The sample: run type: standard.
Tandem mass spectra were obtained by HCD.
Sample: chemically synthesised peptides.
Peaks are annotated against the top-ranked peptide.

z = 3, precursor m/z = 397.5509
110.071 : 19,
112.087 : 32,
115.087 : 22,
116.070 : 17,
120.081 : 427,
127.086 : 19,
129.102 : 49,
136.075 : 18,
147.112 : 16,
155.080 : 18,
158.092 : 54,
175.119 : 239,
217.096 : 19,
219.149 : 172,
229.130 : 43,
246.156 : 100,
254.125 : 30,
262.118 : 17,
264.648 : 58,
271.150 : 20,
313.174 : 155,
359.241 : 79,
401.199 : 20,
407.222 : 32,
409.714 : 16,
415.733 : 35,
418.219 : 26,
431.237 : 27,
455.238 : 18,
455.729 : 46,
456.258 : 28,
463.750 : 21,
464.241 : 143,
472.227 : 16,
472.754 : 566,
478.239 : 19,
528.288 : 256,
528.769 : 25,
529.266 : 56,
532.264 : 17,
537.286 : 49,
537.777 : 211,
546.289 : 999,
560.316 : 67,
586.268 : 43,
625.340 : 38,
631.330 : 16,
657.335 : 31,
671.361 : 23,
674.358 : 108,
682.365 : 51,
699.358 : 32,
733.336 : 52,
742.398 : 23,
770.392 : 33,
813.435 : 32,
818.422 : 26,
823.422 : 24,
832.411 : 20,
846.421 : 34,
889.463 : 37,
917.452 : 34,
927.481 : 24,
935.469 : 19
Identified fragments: R-NH3 immonium 112.087 | F immonium 120.081 | y1-NH3 158.092 | y1 175.119 | a2 219.149 | b2-H2O 229.130 | y2 246.156 | internal-FN 262.118 | internal-NR 271.150 | y3 359.241 | y7-NH3++ 407.222 | y7++ 415.733 | internal-FNR 418.219 | y4-NH3 456.258 | y8-H2O++ 463.750 | b8-H2O++ 464.241 | internal-NRNS 472.227 | y8++ 472.754 | internal-FNRN 532.264 | y9-H2O++ 537.286 | y9-NH3++ 537.777 | y9++ 546.289 | y5 560.316 | b5 631.330 | y6-NH3 657.335 | y6 674.358 | y7-NH3 813.435 | b7 832.411 | b8-H2O 927.481
Likeliest peptide: VFNRNSNLAR
Chance of being right: 0.99
Mods: none
Elemental formula: C50H83N19O15
Precursor mass error: -0.6 ppm
Share of listed intensity explained: 72%
Order taken from the database: S6-N7